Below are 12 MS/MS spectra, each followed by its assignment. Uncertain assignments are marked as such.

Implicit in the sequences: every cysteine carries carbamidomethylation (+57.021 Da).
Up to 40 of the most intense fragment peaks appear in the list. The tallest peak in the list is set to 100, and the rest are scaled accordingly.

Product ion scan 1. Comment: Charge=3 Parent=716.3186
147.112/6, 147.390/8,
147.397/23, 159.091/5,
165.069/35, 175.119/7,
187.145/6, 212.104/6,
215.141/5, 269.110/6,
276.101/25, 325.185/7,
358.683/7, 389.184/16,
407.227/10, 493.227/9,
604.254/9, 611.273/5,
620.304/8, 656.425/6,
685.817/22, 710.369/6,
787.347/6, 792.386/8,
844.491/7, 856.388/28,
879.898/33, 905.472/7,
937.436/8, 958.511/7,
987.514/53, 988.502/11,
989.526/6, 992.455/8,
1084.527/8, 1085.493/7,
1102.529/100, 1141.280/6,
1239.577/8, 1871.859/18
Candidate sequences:
1) M[Oxidation]QLWSDMHN[Deamidated]GTIPNCVAR, 0.90
Bonds covered: 8 of 17; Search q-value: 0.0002
Ion assignments:
* 159.091 = imm. W
* 175.119 = y1
* 212.104 = b2-CH4SO
* 276.101 = b2
* 325.185 = b3-CH4SO
* 358.683 = y6²⁺
* 389.184 = b3
* 620.304 = y11²⁺
* 685.817 = y12²⁺
* 879.898 = y15²⁺
* 987.514 = y9
* 1084.527 = y10-H2O
* 1085.493 = y10-NH3
* 1102.529 = y10
* 1239.577 = y11
* 1871.859 = y16

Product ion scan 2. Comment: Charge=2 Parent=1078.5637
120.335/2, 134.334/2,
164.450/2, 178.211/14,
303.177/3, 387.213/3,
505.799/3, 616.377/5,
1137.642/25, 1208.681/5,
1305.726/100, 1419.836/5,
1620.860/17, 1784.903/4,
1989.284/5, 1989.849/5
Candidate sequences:
1) GSNLYSDLPAPSSHLSLIGAR with an M+1 precursor, 0.90
Bonds covered: 6 of 20; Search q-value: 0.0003
Ion assignments:
* 303.177 = y3
* 616.377 = y6
* 1137.642 = y11
* 1208.681 = y12
* 1305.726 = y13
* 1620.860 = y16

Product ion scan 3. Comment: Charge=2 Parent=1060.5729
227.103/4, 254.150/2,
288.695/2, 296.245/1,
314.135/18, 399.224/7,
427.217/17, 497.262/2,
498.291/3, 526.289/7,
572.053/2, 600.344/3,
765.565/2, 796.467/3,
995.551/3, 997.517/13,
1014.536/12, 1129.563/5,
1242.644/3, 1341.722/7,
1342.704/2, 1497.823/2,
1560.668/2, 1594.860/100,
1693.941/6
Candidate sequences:
1) SPEIVPGVVLDW[Dioxidation]PVPTVQR, 0.90
Bonds covered: 10 of 18; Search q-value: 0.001
Ion assignments:
* 227.103 = int PE
* 254.150 = int VPG
* 314.135 = b3
* 399.224 = a4
* 427.217 = b4
* 498.291 = a5
* 526.289 = b5
* 600.344 = y5
* 796.467 = y7
* 997.517 = y8-NH3
* 1014.536 = y8
* 1129.563 = y9
* 1242.644 = y10
* 1341.722 = y11
* 1497.823 = y13
* 1594.860 = y14
* 1693.941 = y15

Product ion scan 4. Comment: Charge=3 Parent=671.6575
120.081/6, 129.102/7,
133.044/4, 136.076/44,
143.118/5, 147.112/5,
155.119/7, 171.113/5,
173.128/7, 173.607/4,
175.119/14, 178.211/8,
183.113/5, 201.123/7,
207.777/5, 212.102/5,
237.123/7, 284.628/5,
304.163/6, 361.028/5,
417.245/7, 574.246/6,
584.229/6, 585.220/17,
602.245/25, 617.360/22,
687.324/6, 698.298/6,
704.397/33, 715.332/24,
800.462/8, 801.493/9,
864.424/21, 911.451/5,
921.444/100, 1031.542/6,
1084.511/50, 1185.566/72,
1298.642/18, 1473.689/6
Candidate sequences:
1) ISN[Deamidated]GDNILTYGCSSLIER, 0.85
2) something unlisted, 0.15
Bonds covered: 12 of 17
Ion assignments:
* 133.044 = imm. C(cam)
* 136.076 = imm. Y
* 173.128 = a2
* 175.119 = y1
* 183.113 = b2-H2O
* 201.123 = b2
* 304.163 = y2
* 417.245 = y3
* 574.246 = a6
* 584.229 = b6-H2O
* 585.220 = b6-NH3
* 602.245 = b6
* 617.360 = y5
* 698.298 = b7-NH3
* 704.397 = y6
* 715.332 = b7
* 864.424 = y7
* 911.451 = b9-H2O
* 921.444 = y8
* 1084.511 = y9
* 1185.566 = y10
* 1298.642 = y11

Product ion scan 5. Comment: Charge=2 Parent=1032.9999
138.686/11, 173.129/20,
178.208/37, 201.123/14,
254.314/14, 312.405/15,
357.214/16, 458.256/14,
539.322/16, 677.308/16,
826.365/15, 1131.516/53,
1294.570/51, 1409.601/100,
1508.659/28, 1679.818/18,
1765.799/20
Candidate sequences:
1) TVVSGLVN[Deamidated]YVPEEEMQNR, 0.90
Bonds covered: 7 of 17; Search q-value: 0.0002
Ion assignments:
* 173.129 = a2
* 201.123 = b2
* 357.214 = int VSGL
* 539.322 = b6-H2O
* 677.308 = y5
* 1131.516 = y9
* 1294.570 = y10
* 1409.601 = y11
* 1508.659 = y12
* 1765.799 = y15

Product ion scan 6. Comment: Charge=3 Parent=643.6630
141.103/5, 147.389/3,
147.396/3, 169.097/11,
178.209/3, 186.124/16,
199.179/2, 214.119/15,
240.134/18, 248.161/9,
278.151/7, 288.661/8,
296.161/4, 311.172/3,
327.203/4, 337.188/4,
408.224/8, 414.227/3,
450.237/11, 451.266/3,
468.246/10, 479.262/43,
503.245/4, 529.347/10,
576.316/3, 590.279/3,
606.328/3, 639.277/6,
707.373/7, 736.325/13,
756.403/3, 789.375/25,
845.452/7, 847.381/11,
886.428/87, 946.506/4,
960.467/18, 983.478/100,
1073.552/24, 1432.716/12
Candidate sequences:
1) PAAPAAPPTATPPPTNNDTK, 0.99
Bonds covered: 11 of 19; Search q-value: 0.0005
Ion assignments:
* 141.103 = a2
* 169.097 = b2
* 240.134 = b3
* 248.161 = y2
* 278.151 = int PPT-H2O
* 296.161 = int PPT
* 311.172 = int AAPA
* 337.188 = b4
* 408.224 = b5
* 451.266 = a6
* 468.246 = int PPTAT
* 479.262 = b6
* 576.316 = b7
* 639.277 = int PPTNND
* 756.403 = b9-H2O
* 789.375 = y7
* 845.452 = b10
* 886.428 = y8
* 946.506 = b11
* 983.478 = y9
* 1432.716 = y14-H2O

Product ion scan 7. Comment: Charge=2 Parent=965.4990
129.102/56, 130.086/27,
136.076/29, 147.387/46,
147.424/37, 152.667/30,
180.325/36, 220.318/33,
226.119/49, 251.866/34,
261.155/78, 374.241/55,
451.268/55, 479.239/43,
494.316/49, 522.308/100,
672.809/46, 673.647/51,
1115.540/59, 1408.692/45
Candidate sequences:
1) VTLHAYEWNAQEIINK with an M+1 precursor, 0.90
Bonds covered: 4 of 15; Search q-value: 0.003
Ion assignments:
* 129.102 = y1-H2O
* 130.086 = y1-NH3
* 136.076 = imm. Y
* 261.155 = y2
* 374.241 = y3
* 451.268 = b4
* 522.308 = b5

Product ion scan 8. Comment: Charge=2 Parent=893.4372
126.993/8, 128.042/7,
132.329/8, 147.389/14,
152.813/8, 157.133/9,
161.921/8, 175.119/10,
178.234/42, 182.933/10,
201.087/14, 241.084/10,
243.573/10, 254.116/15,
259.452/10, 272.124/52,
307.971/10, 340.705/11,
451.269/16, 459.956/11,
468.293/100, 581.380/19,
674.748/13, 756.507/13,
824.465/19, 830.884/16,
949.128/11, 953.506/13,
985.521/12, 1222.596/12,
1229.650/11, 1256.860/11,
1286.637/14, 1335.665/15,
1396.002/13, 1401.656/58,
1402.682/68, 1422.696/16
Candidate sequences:
1) EAALN[Deamidated]GEFEQDLPPVR, 0.90
Bonds covered: 9 of 15
Ion assignments:
* 175.119 = y1
* 201.087 = b2
* 254.116 = b3-H2O
* 272.124 = b3
* 451.269 = y4-NH3
* 468.293 = y4
* 581.380 = y5
* 824.465 = y7
* 953.506 = y8
* 1286.637 = y11
* 1401.656 = y12

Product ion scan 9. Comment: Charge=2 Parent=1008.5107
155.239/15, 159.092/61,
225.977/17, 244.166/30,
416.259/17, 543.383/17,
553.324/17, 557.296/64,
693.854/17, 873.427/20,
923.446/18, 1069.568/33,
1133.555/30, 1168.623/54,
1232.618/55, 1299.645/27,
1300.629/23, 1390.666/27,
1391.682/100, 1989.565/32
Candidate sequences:
1) AAWN[Deamidated]GGLIVLM[Oxidation]QTSPESPK, 0.85
2) something unlisted, 0.15
Bonds covered: 5 of 18
Ion assignments:
* 159.092 = imm. W
* 244.166 = y2
* 557.296 = y5
* 873.427 = y8
* 1133.555 = y10
* 1168.623 = y11-CH4SO
* 1232.618 = y11

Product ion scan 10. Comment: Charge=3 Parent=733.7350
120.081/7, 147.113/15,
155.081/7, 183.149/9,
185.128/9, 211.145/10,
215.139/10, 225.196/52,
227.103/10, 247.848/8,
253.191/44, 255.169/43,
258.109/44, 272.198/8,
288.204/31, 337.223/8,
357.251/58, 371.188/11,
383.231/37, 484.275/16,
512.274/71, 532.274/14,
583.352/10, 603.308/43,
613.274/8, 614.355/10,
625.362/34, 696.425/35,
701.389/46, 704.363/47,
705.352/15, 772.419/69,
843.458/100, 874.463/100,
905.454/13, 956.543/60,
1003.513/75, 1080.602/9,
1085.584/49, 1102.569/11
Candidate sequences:
1) VGVLDVLPESALEGLTAEDLR with an M+3 precursor, 0.99
Bonds covered: 10 of 20
Ion assignments:
* 288.204 = y2
* 484.275 = b5
* 532.274 = y4
* 583.352 = b6
* 603.308 = y5
* 696.425 = b7
* 704.363 = y6
* 874.463 = y8
* 905.454 = y17-H2O²⁺
* 1003.513 = y9
* 1080.602 = b11

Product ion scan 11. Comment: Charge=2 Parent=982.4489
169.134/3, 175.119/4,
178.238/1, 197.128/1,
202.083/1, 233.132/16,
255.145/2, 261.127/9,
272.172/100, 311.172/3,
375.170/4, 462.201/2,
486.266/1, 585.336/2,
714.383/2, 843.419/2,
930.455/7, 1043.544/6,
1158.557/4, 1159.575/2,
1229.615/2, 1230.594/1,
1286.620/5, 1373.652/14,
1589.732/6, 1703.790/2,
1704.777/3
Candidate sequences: not identified

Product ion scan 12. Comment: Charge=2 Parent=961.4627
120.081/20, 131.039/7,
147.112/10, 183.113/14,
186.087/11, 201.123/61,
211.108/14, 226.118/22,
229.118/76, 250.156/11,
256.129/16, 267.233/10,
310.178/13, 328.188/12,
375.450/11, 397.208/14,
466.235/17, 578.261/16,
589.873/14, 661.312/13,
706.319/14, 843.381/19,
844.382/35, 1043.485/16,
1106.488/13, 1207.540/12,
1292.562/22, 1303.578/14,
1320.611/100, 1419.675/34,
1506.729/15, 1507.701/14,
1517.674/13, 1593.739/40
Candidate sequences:
1) EVVSSVGGYSLHQMQGDK with an M+1 precursor, 0.99
Bonds covered: 10 of 17; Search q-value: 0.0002
Ion assignments:
* 147.112 = y1
* 186.087 = int QG
* 201.123 = a2
* 211.108 = b2-H2O
* 229.118 = b2
* 310.178 = b3-H2O
* 328.188 = b3
* 397.208 = b4-H2O
* 578.261 = y5
* 706.319 = y6
* 843.381 = y7
* 844.382 = y7 iso1
* 1043.485 = y9
* 1303.578 = y12-NH3
* 1320.611 = y12
* 1419.675 = y13
* 1506.729 = y14
* 1593.739 = y15

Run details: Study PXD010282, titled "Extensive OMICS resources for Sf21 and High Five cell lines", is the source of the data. Organisms in this study: Spodoptera frugiperda and Trichoplusia ni. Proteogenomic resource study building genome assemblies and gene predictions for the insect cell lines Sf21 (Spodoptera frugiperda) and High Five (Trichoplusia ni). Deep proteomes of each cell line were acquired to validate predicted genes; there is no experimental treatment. Enzyme used for proteolysis: trypsin. Note that fragments of known charge are reported as if singly charged.